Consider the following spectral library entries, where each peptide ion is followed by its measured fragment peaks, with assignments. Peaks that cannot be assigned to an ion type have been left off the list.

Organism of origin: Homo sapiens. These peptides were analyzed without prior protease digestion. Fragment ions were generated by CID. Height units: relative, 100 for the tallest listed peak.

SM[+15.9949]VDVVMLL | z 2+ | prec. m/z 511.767
245.185 21 y(2)
376.226 47 y(3)
475.294 30 y(4)
548.237 47 b(5)
647.305 75 b(6)
778.347 54 b(7)
891.430 100 b(8)
Probability: 98%

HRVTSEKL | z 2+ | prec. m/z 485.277
260.197 8 y(2)
277.140 2 b(2)-NH3
294.168 6 b(2)
355.681 7 b(6)^2+
393.236 2 b(3)
410.725 14 b(7)-H2O^2+
419.730 100 b(7)^2+
494.284 6 b(4)
563.303 4 b(5)-H2O
577.320 2 y(5)
581.316 2 b(5)
676.386 4 y(6)
692.348 2 b(6)-H2O
693.337 2 b(6)-NH3
710.358 66 b(6)
838.451 4 b(7)
Probability: 99%

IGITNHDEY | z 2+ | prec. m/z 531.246
182.081 23 y(1)
284.195 5 b(3)
293.113 14 y(2)-H2O
367.234 4 b(4)-H2O
431.704 6 b(8)-H2O^2+
432.198 6 b(8)-NH3^2+
437.189 5 y(7)-H2O^2+
440.711 37 b(8)^2+
446.196 17 y(7)^2+
563.209 5 y(4)
636.346 6 b(6)
677.252 15 y(5)
751.372 23 b(7)
760.289 6 y(6)-H2O
778.300 58 y(6)
862.400 6 b(8)-H2O
863.387 9 b(8)-NH3
880.415 100 b(8)
891.385 25 y(7)
930.394 8 y(8)-H2O
948.406 29 y(8)
Probability: 99%

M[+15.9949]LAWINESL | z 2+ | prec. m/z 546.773
219.134 45 y(2)
332.164 19 b(3)
462.218 86 y(4)
518.244 33 b(4)
575.307 27 y(5)
631.328 100 b(5)
745.370 22 b(6)
874.415 77 b(7)
943.443 33 b(8)-H2O
Probability: 99%

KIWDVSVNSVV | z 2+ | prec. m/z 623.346
301.151 6 int. SVN
418.230 5 y(4)
428.266 6 b(3)
506.268 16 b(9)-H2O^2+
515.274 11 b(9)^2+
517.298 3 y(5)
525.285 3 b(4)-H2O
543.292 5 b(4)
555.802 100 b(10)-H2O^2+
564.807 68 b(10)^2+
604.331 34 y(6)
642.362 65 b(5)
729.395 5 b(6)
810.457 3 b(7)-H2O
818.424 3 y(8)
828.463 16 b(7)
942.507 8 b(8)
1004.506 3 y(9)
1011.528 15 b(9)-H2O
1029.538 17 b(9)
1128.608 6 b(10)
Probability: 99%

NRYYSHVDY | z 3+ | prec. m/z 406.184
136.076 10 imm. Y
182.081 13 y(1)
271.151 3 b(2)
434.214 3 b(3)
460.722 4 b(7)^2+
509.231 8 b(8)-H2O^2+
518.236 100 b(8)^2+
620.268 7 y(5)
Probability: 98%